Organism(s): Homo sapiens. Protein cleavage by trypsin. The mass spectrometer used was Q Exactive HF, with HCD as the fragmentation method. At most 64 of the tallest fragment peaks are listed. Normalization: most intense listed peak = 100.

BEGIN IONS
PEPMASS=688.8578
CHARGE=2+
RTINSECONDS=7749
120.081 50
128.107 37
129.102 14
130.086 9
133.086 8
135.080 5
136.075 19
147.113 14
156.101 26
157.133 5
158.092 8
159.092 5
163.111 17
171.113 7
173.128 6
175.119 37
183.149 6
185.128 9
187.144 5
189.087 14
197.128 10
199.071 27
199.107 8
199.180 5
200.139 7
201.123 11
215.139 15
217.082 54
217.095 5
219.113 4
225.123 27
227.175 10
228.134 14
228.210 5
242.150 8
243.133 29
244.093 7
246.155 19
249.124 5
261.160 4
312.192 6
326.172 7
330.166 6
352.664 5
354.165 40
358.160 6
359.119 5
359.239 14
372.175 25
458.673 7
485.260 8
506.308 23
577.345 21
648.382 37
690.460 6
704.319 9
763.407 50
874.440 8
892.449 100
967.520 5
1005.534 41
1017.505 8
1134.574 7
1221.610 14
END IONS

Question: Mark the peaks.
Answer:
175.12  y1
246.16  y2
359.24  y3
506.31  y4
577.35  y5
648.38  y6
763.41  y7
892.45  y8
1005.53  y9
1134.57  y10
1221.61  y11
156.10  b1
243.13  b2
372.18  b3
485.26  b4
158.09  y1-NH3
874.44  y8-H2O
225.12  b2-H2O
354.17  b3-H2O
128.11  a1
215.14  a2
157.13  int(LA-CO)
185.13  int(LA)
189.09  int(SE-CO)
199.07  int(SE-H2O)
217.08  int(SE)
219.11  int(AF)
261.16  int(FL)
330.17  int(SEI)
358.16  int(IED)
120.08  immonium F

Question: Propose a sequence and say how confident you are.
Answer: [Acetyl]-ISEIEDAAFLAR 90%

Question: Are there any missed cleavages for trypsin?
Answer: None were missed.

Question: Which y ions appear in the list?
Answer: y1, y2, y3, y4, y5, y6, y7, y8, y9, y10 and y11.

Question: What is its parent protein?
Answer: Erlin-1 (ERLIN1, O75477), residues 244 to 255 (shared; other genes: 1).

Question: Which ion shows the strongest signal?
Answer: You are looking at y8 at m/z 892.449, which corresponds to the last 8 residues (EDAAFLAR), charge 1+.